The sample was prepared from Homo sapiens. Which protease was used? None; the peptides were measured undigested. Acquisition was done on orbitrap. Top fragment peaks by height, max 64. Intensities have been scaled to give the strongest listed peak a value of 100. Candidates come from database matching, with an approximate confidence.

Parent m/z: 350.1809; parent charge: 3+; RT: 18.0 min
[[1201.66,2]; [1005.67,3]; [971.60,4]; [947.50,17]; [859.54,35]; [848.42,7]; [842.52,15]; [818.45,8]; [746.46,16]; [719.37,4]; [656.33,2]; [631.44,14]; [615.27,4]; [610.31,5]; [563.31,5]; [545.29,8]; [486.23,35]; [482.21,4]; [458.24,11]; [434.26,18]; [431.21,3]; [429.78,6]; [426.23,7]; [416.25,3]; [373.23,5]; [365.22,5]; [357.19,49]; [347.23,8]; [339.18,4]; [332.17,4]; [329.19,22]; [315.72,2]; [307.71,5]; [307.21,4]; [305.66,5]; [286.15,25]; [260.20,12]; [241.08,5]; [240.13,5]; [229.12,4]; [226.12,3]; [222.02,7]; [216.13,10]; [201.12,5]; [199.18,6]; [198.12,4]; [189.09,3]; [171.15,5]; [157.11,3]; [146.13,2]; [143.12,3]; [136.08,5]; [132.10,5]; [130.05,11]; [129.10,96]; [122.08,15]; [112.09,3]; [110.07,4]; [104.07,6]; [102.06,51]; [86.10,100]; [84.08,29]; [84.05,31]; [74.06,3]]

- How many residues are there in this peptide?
  The peptide is 9 residues long.

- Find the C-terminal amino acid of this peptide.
  Leucine or isoleucine (L/I).

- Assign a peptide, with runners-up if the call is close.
  REAEESSKI - very high

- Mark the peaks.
  Imm-E-H2O: 84.05
Imm-K-NH3: 84.08
Imm-L/I: 86.10
Imm-E: 102.06
Imm-R-NH3: 112.09
y_1: 132.10
y_2: 260.20
b_2: 286.15
a_3: 329.19
b_3-H2O: 339.18
y_3: 347.23
b_3: 357.19
y_4-H2O: 416.25
y_4: 434.26
a_4: 458.24
b_4: 486.23
y_5-H2O: 545.29
y_5: 563.31
b_5: 615.27

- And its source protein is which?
  Signal recognition particle receptor subunit alpha (SRPRA, P08240), residues 122 to 130.

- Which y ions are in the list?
  y1, y2, y3, y4 and y5.

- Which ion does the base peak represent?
  Identity of m/z 86.10: Imm-L/I - the immonium ion of leucine or isoleucine.

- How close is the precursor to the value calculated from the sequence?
  +1.2 ppm, based on a calculated m/z of 350.1805.